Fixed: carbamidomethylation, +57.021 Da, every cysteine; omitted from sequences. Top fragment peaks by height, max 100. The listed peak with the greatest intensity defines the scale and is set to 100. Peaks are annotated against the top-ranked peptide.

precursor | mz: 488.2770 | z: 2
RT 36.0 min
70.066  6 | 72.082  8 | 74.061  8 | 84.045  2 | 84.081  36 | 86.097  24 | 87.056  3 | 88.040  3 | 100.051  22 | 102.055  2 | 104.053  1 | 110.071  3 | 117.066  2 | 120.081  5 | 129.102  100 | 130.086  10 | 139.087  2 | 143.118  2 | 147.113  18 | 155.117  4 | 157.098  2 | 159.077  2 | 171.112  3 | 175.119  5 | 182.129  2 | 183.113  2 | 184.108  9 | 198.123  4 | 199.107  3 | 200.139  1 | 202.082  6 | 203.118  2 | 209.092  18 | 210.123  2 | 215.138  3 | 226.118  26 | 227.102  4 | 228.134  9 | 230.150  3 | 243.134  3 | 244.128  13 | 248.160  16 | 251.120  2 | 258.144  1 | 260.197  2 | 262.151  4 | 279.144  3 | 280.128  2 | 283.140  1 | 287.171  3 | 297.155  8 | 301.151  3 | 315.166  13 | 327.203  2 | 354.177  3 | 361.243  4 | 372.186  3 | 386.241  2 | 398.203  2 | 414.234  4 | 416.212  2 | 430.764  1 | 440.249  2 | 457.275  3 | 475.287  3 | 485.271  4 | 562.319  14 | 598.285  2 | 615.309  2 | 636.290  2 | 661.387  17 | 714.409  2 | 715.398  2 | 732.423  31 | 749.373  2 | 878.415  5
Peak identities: {"147.11": "y1", "248.16": "y2", "361.24": "y3", "475.29": "y4", "562.32": "y5", "661.39": "y6", "732.42": "y7", "430.76": "y8++", "244.13": "b2", "315.17": "b3", "414.23": "b4", "615.31": "b6", "129.10": "y1-H2O", "130.09": "y1-NH3", "230.15": "y2-H2O", "457.28": "y4-H2O", "714.41": "y7-H2O", "715.40": "y7-NH3", "226.12": "b2-H2O", "227.10": "b2-NH3", "297.16": "b3-H2O", "199.11": "b4-NH3++", "598.29": "b6-NH3", "88.04": "a1", "287.17": "a3", "386.24": "a4", "143.12": "internal AV-CO", "171.11": "internal AV", "200.14": "internal KA", "202.08": "internal SN", "215.14": "internal LT", "228.13": "internal NL", "258.14": "internal AVS", "283.14": "internal VSN-H2O", "301.15": "internal VSN", "372.19": "internal AVSN", "416.21": "internal SNLT", "72.08": "Imm-V", "74.06": "Imm-T", "84.08": "Imm-K-NH3", "86.10": "Imm-L/I", "87.06": "Imm-N"}
Candidates:
1. DKAVSNLTK (confidence 99%)
Monoisotopic mass: 974.5397 Da | Mass error: -0.2 ppm | Share of listed intensity explained: 76% | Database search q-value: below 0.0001

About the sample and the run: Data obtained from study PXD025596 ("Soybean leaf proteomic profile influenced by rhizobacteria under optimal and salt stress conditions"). The sample derives from Glycine max. Recorded for this sample: material: leaf; setting: growth chamber, vermiculite; time: 28 days after planting. The digesting enzyme was trypsin. MS instrument: Q Exactive HF.